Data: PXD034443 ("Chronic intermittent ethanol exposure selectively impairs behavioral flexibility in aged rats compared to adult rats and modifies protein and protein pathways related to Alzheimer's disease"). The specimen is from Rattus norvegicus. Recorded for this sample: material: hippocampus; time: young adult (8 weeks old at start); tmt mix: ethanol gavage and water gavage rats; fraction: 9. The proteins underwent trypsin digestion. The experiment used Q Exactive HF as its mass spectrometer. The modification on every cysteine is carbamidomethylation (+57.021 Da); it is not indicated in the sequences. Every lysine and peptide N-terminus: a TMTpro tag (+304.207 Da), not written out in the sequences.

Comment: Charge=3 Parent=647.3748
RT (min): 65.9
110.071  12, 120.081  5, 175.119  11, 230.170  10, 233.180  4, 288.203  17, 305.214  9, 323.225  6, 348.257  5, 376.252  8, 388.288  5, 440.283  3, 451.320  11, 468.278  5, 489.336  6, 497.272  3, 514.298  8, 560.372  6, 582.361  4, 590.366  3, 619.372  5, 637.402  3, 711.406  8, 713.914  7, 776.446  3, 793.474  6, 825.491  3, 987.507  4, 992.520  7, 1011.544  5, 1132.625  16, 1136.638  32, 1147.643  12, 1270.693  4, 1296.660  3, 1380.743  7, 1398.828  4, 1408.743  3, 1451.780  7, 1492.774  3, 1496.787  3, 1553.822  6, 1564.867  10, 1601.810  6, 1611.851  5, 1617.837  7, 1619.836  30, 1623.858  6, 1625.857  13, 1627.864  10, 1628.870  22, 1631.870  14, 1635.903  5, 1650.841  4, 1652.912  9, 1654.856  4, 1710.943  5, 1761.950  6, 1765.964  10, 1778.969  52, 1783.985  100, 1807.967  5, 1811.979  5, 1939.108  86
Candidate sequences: {"ALASEW[+31.9898]KPEIR": 0.90}
Calculated mass: 1939.1024 Da | Precursor error: +0.1 ppm | Explained intensity: 18% | Cleavages seen: 7 of 10 | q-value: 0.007 | Protein: Neural cell adhesion molecule 1 (Ncam1, P13596) | Residues whose order the peaks leave open: S4-E5, W6-K7, P8-E9
Annotation:
y1: 175.119
y2: 288.203
whole tag: 305.214
a1: 348.257
b1: 376.252
b2: 489.336
y4-NH3: 497.272
y4: 514.298
b3: 560.372
b7^2+: 713.914
b5: 776.446
y6-NH3: 1147.643
y8: 1380.743
y9: 1451.780
y10: 1564.867
b9: 1652.912